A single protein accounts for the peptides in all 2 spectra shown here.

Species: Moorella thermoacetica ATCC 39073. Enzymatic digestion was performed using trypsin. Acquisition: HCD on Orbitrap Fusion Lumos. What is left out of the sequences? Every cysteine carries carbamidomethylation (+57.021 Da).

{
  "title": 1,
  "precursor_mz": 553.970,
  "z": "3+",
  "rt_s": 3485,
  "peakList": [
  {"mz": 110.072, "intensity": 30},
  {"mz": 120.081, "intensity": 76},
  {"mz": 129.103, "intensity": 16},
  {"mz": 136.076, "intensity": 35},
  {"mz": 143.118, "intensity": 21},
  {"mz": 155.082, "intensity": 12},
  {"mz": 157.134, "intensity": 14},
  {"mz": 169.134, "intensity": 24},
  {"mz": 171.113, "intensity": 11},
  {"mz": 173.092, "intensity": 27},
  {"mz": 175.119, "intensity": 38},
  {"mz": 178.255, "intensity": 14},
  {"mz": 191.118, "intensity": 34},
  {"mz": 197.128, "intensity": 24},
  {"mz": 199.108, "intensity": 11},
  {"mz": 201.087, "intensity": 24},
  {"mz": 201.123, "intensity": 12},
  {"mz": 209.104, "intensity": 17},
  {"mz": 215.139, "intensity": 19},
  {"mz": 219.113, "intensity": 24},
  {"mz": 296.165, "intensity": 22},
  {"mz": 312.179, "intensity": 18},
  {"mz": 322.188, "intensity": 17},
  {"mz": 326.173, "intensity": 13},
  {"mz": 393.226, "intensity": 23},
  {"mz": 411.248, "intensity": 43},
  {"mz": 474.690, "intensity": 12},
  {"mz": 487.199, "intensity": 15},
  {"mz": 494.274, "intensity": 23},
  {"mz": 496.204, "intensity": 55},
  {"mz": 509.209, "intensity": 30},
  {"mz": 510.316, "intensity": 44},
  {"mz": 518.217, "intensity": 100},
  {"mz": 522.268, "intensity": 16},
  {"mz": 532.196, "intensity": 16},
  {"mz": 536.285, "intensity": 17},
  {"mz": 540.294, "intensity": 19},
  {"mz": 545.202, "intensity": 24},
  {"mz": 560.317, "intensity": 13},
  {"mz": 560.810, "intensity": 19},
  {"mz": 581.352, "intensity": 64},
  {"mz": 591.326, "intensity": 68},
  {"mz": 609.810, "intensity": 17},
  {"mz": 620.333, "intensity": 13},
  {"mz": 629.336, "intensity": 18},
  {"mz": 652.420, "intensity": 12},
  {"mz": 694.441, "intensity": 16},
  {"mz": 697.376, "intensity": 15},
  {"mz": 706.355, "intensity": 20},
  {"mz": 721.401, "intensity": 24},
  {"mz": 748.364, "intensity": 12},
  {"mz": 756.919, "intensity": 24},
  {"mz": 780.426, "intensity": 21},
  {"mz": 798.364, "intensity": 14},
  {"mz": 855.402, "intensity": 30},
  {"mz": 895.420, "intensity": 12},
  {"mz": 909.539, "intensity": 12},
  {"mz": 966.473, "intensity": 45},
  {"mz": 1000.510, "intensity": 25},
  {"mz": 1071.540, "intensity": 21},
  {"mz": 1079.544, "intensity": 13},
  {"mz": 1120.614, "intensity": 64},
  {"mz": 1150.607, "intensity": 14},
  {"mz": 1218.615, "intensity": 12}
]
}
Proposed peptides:
1) FALAHPEEALAVVHR (99%)
Marked peaks: 175.119 -> y1 | 312.179 -> y2 | 411.248 -> y3 | 510.316 -> y4 | 581.352 -> y5 | 694.441 -> y6 | 1120.614 -> y10 | 560.810 -> y10^2 | 629.336 -> y11^2 | 721.401 -> y13^2 | 756.919 -> y14^2 | 219.113 -> b2 | 540.294 -> b5 | 966.473 -> b9 | 1079.544 -> b10 | 620.333 -> y11-H2O^2 | 191.118 -> a2 | 143.118 -> internal-AV-CO | 171.113 -> internal-AV | 173.092 -> internal-EA-CO | 201.087 -> internal-EA | 209.104 -> internal-AH | 322.188 -> internal-LAH | 393.226 -> internal-ALAH | 110.072 -> Imm-H | 120.081 -> Imm-F

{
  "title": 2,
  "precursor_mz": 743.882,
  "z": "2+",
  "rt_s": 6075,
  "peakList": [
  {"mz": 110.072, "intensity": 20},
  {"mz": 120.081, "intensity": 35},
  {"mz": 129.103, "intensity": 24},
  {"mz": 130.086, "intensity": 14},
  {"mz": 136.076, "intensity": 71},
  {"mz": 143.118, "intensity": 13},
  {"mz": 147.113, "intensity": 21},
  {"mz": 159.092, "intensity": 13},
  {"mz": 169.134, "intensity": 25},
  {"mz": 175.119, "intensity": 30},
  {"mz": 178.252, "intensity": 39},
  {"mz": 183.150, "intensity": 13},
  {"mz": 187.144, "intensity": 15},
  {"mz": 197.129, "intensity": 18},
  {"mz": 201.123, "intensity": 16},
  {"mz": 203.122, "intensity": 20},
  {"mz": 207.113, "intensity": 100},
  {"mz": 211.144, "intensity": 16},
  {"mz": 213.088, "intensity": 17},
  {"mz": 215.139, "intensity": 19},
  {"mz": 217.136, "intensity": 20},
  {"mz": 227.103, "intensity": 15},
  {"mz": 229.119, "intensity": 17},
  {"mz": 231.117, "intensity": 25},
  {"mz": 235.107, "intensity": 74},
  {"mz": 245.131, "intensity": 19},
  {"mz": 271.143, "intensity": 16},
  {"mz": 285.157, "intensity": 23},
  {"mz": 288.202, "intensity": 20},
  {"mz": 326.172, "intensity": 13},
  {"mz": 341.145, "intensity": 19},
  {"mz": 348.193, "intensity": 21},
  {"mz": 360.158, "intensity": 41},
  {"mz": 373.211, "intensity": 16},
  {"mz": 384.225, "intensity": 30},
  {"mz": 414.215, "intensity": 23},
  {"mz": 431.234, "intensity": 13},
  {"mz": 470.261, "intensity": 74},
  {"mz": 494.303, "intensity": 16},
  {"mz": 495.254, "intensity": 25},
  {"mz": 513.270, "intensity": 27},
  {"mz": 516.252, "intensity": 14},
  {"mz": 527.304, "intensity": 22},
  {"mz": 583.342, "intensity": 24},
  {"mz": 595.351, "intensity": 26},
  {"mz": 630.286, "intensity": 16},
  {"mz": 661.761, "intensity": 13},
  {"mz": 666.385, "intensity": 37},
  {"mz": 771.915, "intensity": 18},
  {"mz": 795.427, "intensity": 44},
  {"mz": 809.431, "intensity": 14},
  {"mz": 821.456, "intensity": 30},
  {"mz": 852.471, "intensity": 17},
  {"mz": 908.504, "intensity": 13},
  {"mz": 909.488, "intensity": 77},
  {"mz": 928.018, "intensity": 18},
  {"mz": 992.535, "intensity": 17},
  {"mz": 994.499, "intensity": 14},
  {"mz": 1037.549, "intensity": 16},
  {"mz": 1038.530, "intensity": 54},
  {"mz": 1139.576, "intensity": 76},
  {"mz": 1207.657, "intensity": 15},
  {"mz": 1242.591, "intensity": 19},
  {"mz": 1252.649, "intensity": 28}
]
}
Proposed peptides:
1) AYLTEGWATSFLK (99%)
Marked peaks: 147.113 -> y1 | 494.303 -> y4 | 595.351 -> y5 | 666.385 -> y6 | 852.471 -> y7 | 909.488 -> y8 | 1038.530 -> y9 | 1139.576 -> y10 | 1252.649 -> y11 | 235.107 -> b2 | 348.193 -> b3 | 129.103 -> y1-H2O | 130.086 -> y1-NH3 | 431.234 -> b4-H2O | 207.113 -> a2 | 187.144 -> internal-LT-CO | 197.129 -> internal-LT-H2O | 215.139 -> internal-LT | 120.081 -> Imm-F | 136.076 -> Imm-Y | 159.092 -> Imm-W

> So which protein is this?
DUF4020 domain-containing protein (Moth_0643, Q2RKR8).

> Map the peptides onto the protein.
AYLTEGWATSFLK (175-187), FALAHPEEALAVVHR (355-369).

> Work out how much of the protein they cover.
Residue count: 28 covered of 1183 total (2%).